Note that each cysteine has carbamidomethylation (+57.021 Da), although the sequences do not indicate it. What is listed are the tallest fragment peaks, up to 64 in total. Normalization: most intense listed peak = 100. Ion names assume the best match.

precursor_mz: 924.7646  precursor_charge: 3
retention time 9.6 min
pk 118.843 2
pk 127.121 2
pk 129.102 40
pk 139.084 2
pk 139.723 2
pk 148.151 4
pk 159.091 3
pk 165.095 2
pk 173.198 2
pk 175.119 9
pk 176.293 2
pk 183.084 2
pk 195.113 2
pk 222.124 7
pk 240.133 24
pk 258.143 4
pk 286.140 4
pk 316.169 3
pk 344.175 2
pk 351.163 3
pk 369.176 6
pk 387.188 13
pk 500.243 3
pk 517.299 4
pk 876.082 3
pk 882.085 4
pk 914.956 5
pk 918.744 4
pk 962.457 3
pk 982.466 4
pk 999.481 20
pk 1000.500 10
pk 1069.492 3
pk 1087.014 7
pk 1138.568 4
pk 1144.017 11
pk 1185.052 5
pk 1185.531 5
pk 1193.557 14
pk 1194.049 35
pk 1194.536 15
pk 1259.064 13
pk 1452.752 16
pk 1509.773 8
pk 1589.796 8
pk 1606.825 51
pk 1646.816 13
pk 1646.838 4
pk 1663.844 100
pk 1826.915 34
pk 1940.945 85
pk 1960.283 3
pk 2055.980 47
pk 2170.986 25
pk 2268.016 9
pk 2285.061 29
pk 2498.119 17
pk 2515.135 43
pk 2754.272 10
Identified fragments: 1663.844 y15; 1940.945 y17; 1606.825 y14; 2055.980 y18; 2515.135 y22; 1194.049 y21++ iso1; 1826.915 y16; 2285.061 y20; 2170.986 y19; 240.133 b2-H2O; 999.481 y8; 2498.119 y22-NH3; 1452.752 y12; 1193.557 y21++; 387.188 b3; 1646.816 y15-NH3; 2268.016 y20-NH3; 175.119 y1; 1509.773 y13; 1589.796 y14-NH3; 369.176 b3-H2O; 1185.052 y21-NH3++; 258.143 b2; 982.466 y8-NH3; 1138.568 y9-NH3; 962.457 y17-NH3++; 500.243 y8++; 159.091 immonium W; 344.175 y2-NH3; 195.113 internal PP
Top hit: EKETNDDNYGPGPSLRPPNVACWR
Confidence: confident
Formula: C118H178N36O40S; Theoretical neutral mass: 2771.2722 Da; Explained intensity: 78%; Bonds covered: 13 of 23; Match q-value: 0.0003; Measured neutral mass: 2771.272 Da; Order not shown by the fragments: E1-K2, P13-R16, P17-W23

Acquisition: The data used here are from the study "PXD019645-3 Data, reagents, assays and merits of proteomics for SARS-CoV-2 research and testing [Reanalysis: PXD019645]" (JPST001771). Sample conditions: material: cells. Proteins were digested with trypsin. The instrument in this experiment was Orbitrap Fusion Lumos.